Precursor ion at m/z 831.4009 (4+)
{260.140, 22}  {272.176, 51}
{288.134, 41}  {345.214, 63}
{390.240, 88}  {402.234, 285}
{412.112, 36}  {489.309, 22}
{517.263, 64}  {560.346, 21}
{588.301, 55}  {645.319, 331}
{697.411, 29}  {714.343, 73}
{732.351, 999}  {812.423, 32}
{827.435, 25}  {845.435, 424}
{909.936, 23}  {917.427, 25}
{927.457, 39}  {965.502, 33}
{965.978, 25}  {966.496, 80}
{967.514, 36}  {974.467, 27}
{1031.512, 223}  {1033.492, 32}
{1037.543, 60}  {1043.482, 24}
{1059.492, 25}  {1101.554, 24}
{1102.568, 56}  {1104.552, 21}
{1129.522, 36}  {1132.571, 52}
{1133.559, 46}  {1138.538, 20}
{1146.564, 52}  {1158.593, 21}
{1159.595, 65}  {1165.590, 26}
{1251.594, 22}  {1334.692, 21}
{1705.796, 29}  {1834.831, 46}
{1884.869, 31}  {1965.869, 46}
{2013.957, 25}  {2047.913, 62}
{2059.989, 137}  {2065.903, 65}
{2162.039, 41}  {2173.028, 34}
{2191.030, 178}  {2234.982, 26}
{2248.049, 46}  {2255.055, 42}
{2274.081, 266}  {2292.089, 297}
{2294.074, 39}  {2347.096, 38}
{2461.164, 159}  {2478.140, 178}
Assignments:
- 260.140: internal-TW-CO
- 288.134: internal-TW
- 345.214: y3
- 390.240: b3
- 402.234: y4
- 489.309: b4
- 517.263: y5
- 560.346: b5
- 588.301: y6
- 645.319: y7
- 697.411: b6
- 714.343: y8-H2O
- 732.351: y8
- 812.423: b7
- 827.435: y9-H2O
- 845.435: y9
- 927.457: b8
- 965.978: b16²⁺
- 974.467: b25³⁺
- 1031.512: y10
- 1059.492: b28³⁺
- 1132.571: y11
- 1146.564: b19²⁺
- 2059.989: b17
- 2173.028: b18-H2O
- 2191.030: b18
- 2274.081: b19-H2O
- 2292.089: b19
- 2461.164: b20-NH3
- 2478.140: b20
Rank 1: IIYVAHDDNKDKEFELEMTWISGADGPTK (confidence 0.99)
Formula: C148H224N36O49S
Calculated mass: 3321.5864 Da
Error: -3.6 ppm
Share of listed intensity explained: 77%
Cleavages seen: 18 of 28
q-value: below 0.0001
Source protein: Uncharacterized protein (SMACR_05977, A0A8S8ZUR8)
Neutral mass: 3321.574 Da
Stretches of unproven order: I1-Y3, N9-L16, P27-T28

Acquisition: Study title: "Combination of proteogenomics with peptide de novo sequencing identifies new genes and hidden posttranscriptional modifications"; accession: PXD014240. Species sampled: Sordaria macrospora. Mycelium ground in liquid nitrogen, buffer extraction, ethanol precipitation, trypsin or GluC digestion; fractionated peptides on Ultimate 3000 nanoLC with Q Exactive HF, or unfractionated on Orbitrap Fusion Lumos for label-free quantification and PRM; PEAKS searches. Recorded for this sample: strain: R19027 (wild type); genotype: wild type; genome: PRJNA391581; material: mycelium; time: 7 days; medium: BMM liquid medium; method: trypsin digestion, pH 8. Proteins were cut into peptides with trypsin.